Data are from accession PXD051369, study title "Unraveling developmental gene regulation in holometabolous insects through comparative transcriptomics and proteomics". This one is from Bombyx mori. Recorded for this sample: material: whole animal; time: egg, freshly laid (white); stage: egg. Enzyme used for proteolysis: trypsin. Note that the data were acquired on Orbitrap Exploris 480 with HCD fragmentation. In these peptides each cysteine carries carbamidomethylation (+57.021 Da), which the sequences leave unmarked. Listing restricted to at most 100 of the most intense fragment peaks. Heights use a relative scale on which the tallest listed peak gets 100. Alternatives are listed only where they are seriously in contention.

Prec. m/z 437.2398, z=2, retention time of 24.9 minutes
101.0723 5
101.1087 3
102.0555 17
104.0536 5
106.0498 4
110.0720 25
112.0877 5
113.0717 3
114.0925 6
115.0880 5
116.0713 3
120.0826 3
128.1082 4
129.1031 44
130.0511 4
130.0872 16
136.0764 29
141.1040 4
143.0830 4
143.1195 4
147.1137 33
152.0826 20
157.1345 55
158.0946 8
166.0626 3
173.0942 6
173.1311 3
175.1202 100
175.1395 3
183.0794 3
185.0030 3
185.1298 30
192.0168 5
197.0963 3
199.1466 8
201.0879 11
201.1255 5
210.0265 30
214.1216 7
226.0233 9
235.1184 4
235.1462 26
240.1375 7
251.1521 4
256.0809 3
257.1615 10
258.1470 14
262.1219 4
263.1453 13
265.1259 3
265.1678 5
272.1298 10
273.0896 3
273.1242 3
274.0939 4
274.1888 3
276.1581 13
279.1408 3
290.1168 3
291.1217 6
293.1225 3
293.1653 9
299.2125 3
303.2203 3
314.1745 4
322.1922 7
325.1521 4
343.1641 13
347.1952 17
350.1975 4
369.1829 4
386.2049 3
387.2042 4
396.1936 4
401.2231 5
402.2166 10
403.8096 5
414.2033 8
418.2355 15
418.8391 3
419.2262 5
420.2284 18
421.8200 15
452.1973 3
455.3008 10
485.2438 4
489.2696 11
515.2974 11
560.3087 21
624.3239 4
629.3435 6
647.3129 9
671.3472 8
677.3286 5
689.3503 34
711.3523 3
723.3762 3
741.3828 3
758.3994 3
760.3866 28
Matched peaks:
- 147.1137: y(1)+ +K
- 276.1581: y(2)+ +E
- 347.1952: y(3)+ +A
- 418.2355: y(4)+ +A
- 489.2696: y(5)+ +A
- 560.3087: y(6)+ +A
- 689.3503: y(7)+ +E
- 760.3866: y(8)+ +A
- 185.1298: b(2)+ +LA
- 314.1745: b(3)+ +E
- 129.1031: y(1)-H2O+
- 130.0872: y(1)-NH3+
- 258.1470: y(2)-H2O+
- 671.3472: y(7)-H2O+
- 157.1345: a(2)+
- 214.1216: int(AAA)
- 343.1641: int(AEAA)
- 101.1087: imm(K)
- 102.0555: imm(E)
Proposed peptide: LAEAAAAEK
P(correct): 0.99
Not ruled out: none
PTMs: none
Chemical formula: C37H64N10O14
Theoretical neutral mass: 872.4603 Da
Precursor mass error: +5.4 ppm
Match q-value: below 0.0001
Source protein: peptidylprolyl isomerase (101736506, A0A8R2AJI8)
Residues: 33-41
Order taken from the database: none
Probable co-eluting peptide: KAVGVVENPDRK, 3+, precursor 437.92. Ions: b(3)+ 299.2125, b(5)+ 455.3008, y(4)+ 515.2974, y(5)+ 629.3435